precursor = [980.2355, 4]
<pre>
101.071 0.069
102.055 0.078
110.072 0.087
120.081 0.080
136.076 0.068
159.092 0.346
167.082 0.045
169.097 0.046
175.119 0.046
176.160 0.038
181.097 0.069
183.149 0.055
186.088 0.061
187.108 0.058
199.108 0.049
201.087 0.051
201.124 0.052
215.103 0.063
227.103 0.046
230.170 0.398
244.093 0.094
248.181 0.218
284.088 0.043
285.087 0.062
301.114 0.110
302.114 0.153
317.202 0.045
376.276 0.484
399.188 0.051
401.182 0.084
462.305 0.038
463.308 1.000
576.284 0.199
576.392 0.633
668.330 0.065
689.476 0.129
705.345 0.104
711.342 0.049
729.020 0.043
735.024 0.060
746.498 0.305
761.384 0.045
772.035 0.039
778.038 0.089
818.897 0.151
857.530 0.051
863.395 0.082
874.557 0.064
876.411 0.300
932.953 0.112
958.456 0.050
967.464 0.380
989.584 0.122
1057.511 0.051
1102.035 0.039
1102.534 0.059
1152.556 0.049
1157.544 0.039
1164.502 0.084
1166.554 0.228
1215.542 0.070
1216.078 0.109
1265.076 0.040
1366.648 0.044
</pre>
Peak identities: {"Imm-Q": 101.071, "Imm-E": 102.055, "Imm-W": 159.092, "int(PT-H2O)": 181.097, "int(QG)": 186.088, "int(DV-CO)": 187.108, "int(PT)": 199.108, "int(AE)": 201.087, "int(IS)": 201.124, "int(DV)": 215.103, "whole tag": 230.170, "int(DQ)": 244.093, "int(DQG)": 301.114, "int(WD)": 302.114, "b1": 317.202, "y1": 376.276, "int(PTAE)": 399.188, "int(VWD)": 401.182, "y2": 463.308, "b4": 576.284, "y3": 576.392, "y4": 689.476, "y5": 746.498, "b10^2": 761.384, "b11^2": 818.897, "y6-NH3": 857.530, "b7": 863.395, "y6": 874.557, "b12^2": 876.411, "b13^2": 932.953, "b14-H3PO4^2": 967.464, "y7": 989.584, "b17-H3PO4^2": 1102.035, "b17-H3PO4^2 M+1": 1102.534, "b9": 1164.502, "b18-H3PO4^2": 1166.554, "b18^2": 1215.542, "b19-H3PO4^2": 1216.078, "b19^2": 1265.076, "b21-H3PO4^2": 1366.648}
First choice: [TMT6plex]-SSGDGTEWDK[TMT6plex]DDLS[Phospho]PTAEVWDVDQGLISK[TMT6plex] (confidence 95%)
Modifications: a TMT 6/10/11-plex tag on the N-terminus, a TMT 6/10/11-plex tag on K10, phosphorylation on S14 and a TMT 6/10/11-plex tag on K29 | Elemental formula: C159[13C]12H265N37[15N]3O62P | Observed mass: 3916.913 Da | Stretches of unproven order: S2-D4, G5-E7, W8-D9, S14-E18, W20-V22

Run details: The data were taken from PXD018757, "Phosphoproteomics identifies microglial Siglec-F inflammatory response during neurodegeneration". Sample from Mus musculus. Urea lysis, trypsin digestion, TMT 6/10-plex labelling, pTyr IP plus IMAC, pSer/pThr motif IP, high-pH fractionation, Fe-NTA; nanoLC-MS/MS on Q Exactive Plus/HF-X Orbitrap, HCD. Conditions of this sample: method: TMT labelled, phosphopeptide enrichment, LC-MS/MS. Digestion enzyme: trypsin. Fragmentation by HCD.